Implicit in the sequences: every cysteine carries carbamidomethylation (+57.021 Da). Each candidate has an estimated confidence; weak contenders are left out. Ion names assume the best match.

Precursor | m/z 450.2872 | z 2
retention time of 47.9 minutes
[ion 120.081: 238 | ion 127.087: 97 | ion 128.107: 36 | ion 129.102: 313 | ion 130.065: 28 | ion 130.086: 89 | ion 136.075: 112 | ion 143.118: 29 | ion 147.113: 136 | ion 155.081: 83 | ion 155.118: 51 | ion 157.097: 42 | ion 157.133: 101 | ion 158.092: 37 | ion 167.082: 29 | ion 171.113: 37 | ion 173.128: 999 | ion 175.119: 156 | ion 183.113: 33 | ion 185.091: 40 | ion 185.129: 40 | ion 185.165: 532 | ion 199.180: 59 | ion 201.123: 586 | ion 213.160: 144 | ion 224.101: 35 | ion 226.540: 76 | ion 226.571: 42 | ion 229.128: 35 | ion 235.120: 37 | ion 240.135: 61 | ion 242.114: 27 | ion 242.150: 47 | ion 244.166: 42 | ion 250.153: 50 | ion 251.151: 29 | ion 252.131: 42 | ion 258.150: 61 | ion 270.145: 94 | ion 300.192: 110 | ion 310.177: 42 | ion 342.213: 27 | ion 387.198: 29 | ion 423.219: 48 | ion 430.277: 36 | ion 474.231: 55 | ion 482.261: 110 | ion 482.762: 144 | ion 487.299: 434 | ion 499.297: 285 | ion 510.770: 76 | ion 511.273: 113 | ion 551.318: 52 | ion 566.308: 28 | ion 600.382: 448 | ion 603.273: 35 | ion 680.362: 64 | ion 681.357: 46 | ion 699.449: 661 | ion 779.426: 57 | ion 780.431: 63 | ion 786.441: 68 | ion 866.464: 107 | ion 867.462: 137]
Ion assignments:
175.119 → y1 +R
430.277 → y4 +AIA
487.299 → y5 +G
600.382 → y6 +L
699.449 → y7 +V
201.123 → b2 +TV
300.192 → b3 +V
158.092 → y1-NH3
229.128 → y2-NH3
342.213 → y3-NH3
183.113 → b2-H2O
173.128 → a2
143.118 → internal LG-CO
157.133 → internal AI-CO
171.113 → internal LG
185.129 → internal AI
185.165 → internal VL-CO
213.160 → internal VL
242.150 → internal LGA
Potential peptides:
1. TVVLGAIAR (prob. 0.99)
Chemical formula: C40H74N12O11 | Mass error: -0.2 ppm | Bonds covered: 5 of 8 | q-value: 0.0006 | Protein match: 2-oxoacid:acceptor oxidoreductase, gamma subunit, pyruvate/2-ketoisovalerate family (Ferpe_1203, H9UCP8) | Species: Fervidobacterium pennivorans | Specificity: one end was not made by the enzyme

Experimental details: Sample source (organism): Fervidobacterium pennivorans DSM 9078. Experimental condition: strain: DSM 9078; genome: CP003260. Peptides were produced with trypsin as the protease. Instrument used: Orbitrap Exploris 480.